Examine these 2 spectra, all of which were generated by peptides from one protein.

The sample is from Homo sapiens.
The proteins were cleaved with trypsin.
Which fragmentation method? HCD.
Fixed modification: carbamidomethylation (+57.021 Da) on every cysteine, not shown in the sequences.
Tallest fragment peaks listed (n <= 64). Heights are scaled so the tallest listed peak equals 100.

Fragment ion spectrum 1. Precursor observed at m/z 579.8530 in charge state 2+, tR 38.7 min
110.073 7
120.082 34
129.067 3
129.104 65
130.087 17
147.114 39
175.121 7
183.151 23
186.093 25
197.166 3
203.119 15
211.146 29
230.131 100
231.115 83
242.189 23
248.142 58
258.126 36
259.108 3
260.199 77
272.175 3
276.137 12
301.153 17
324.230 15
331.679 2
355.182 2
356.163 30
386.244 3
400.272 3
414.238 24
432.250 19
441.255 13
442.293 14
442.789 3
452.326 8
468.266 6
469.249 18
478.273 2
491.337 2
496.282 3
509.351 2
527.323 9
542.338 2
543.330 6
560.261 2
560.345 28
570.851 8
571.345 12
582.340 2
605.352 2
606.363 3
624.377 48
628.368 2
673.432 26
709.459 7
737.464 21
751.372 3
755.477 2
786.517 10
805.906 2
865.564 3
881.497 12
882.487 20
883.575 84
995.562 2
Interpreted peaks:
120.082 imm F
129.104 y1-H2O+
130.087 y1-NH3+
147.114 y1+
183.151 int(PL-CO)
211.146 int(PL)
242.189 y2-H2O+
248.142 a2+
258.126 b2-H2O+
259.108 b2-NH3+
260.199 y2+
276.137 b2+
301.153 int(KGD)
324.230 int(PLL)
355.182 b3-H2O+
356.163 b3-NH3+
414.238 y4-H2O+
432.250 y4+
441.255 b8-H2O++
442.293 y8++
452.326 int(PLLK)
468.266 b4-H2O+
469.249 b4-NH3+
509.351 int(PLLKG)
542.338 y5-H2O+
560.345 y5+
570.851 parent-H2O++
571.345 parent-NH3++
582.340 b5-NH3+
624.377 int(PLLKGD)
673.432 y6+
786.517 y7+
865.564 y8-H2O+
881.497 b8-H2O+
882.487 b8-NH3+
883.575 y8+
995.562 b9-NH3+
Candidate: QFPLLKGDIK
Conf.: 99%
Other candidates: -

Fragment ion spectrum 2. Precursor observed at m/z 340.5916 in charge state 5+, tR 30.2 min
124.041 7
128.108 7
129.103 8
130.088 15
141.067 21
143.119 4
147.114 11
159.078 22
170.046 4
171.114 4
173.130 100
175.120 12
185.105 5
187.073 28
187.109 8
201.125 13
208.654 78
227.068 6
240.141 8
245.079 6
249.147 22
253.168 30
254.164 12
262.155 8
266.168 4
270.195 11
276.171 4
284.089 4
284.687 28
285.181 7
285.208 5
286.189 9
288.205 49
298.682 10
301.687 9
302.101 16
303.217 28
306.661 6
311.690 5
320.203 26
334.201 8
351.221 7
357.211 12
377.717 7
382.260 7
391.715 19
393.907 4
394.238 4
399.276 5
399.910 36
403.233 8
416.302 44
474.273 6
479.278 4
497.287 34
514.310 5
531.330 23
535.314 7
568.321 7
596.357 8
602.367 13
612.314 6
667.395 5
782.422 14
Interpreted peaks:
129.103 y1-H2O+
130.088 y1-NH3+
143.119 int(LG-CO)
147.114 y1+
159.078 int(GE-CO)
171.114 int(LG)
173.130 a2+
187.073 int(GE)
201.125 b2+
208.654 y3++
227.068 int(ED-H2O)
245.079 int(ED)
254.164 int(PR)
266.168 y4++
270.195 int(IR)
284.089 int(GED-H2O)
285.208 y2-H2O+
286.189 y2-NH3+
301.687 y5++
302.101 int(GED)
303.217 y2+
351.221 y6++
382.260 int(PRK)
399.276 y3-NH3+
399.910 y10+++
416.302 y3+
497.287 int(DPRK)
531.330 y4+
596.357 int(PRKDV)
602.367 y5+
667.395 int(PRKDVA)
Candidate: SLGEDPRKDVADIRK
Conf.: 99%
Other candidates: -

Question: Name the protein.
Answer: tRNA wybutosine-synthesizing protein 5 (TYW5, A2RUC4).

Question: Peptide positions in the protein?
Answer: SLGEDPRKDVADIRK (109-123), QFPLLKGDIK (124-133).

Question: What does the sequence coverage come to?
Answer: covered=25; length=315 residues; coverage=8%